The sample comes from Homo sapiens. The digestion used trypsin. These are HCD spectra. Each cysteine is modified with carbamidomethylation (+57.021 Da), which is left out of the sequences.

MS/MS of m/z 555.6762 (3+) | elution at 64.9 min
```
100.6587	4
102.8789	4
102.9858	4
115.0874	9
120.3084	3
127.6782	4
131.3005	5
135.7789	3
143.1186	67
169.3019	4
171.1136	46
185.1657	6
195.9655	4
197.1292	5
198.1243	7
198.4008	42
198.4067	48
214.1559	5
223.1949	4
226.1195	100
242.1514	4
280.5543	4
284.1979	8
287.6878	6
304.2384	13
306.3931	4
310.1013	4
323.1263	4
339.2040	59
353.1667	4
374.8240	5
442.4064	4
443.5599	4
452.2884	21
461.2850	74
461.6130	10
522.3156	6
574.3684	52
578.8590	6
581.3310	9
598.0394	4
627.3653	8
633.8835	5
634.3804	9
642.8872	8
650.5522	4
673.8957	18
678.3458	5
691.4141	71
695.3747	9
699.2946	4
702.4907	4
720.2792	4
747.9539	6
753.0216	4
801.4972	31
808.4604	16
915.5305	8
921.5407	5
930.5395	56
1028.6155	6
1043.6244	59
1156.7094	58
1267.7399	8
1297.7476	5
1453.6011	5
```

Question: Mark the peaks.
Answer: y4 = 461.2850, y5 +L = 574.3684, y5++ = 287.6878, y7 +NL = 801.4972, y8 +E = 930.5395, y9 +L = 1043.6244, y9++ = 522.3156, y10 +I = 1156.7094, y10++ = 578.8590, y11++ +Q = 642.8872, y12++ +P = 691.4141, y13++ +L = 747.9539, b2 +GL = 171.1136, b3 +L = 284.1979, y11-NH3 = 1267.7399, y11-H2O++ = 633.8835, y11-NH3++ = 634.3804, a2 = 143.1186, internal PQ-CO = 198.1243, internal QI-CO = 214.1559, internal PQ = 226.1195, internal QI = 242.1514, internal LPQ = 339.2040, internal LLPQ = 452.2884, internal PQILE = 581.3310, internal PQILEN = 695.3747

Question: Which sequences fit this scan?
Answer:
  GLLPQILENLLSARK - almost certain

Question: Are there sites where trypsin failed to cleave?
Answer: Cleavage did not occur after R14; the total is 1.

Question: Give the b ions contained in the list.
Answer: b2 and b3.